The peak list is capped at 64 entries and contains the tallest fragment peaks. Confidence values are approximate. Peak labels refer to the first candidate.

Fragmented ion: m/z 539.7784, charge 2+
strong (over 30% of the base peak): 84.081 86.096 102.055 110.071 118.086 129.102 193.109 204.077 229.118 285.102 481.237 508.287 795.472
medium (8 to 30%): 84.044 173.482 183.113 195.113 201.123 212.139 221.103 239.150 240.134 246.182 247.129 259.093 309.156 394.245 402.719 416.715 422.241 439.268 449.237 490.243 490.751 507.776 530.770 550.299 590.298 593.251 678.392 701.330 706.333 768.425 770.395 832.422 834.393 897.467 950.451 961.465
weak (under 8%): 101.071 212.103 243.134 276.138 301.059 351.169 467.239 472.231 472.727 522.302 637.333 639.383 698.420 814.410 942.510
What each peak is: 118.086 is y1 +V; 247.129 is y2 +E; 950.451 is y8; 276.138 is b2 +KM(ox); 590.298 is b5 +KAD; 832.422 is b7 +LE; 416.715 is b7 2+; 961.465 is b8 +E; 481.237 is b8 2+; 229.118 is y2-H2O; 212.139 is b2-CH4SO; 639.383 is b6-CH4SO; 768.425 is b7-CH4SO; 814.410 is b7-H2O; 897.467 is b8-CH4SO; 472.231 is b8-H2O 2+; 472.727 is b8-NH3 2+; 507.776 is precursor-CH4SO 2+; 530.770 is precursor-H2O 2+; 84.044 is imm. E-H2O; 84.081 is imm. K-NH3; 86.096 is imm. L/I; 102.055 is imm. E
Interpretation: KM(ox)KADLEEV
Match probability: 99%
Alternatives: n/a
Modified residues: oxidation on M2
Theoretical neutral mass: 1077.5376 Da
Share of listed intensity explained: 39%
Cleavages seen: 5 of 8
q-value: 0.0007
From protein: Kinesin-like protein KIF15 (KIF15, Q9NS87)
Protein's organism: Homo sapiens
Probably co-isolated: HM(ox)PPNLQKV/2 at m/z 540.29, with 246.182 is y2; 285.102 is b2; 593.251 is b5; 698.420 is y6; 706.333 is b6; 795.472 is y7; 834.393 is b7; 942.510 is y8

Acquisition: Source species: Homo sapiens. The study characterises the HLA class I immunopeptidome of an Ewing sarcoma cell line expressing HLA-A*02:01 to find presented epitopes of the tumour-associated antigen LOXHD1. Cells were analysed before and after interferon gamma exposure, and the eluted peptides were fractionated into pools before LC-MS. Experimental condition: run type: fraction series; strain: SK-N-MC expressing HLA-A*02:01; material: cells; health: Ewing sarcoma; treatment: interferon gamma; dose: 100 IU/mL; time: 24 h; extract: HLA class I peptides (bb7.2 immunoprecipitation); fraction: 5. The peptides were analyzed without enzymatic digestion. MS/MS on Orbitrap Fusion, fragmentation by HCD.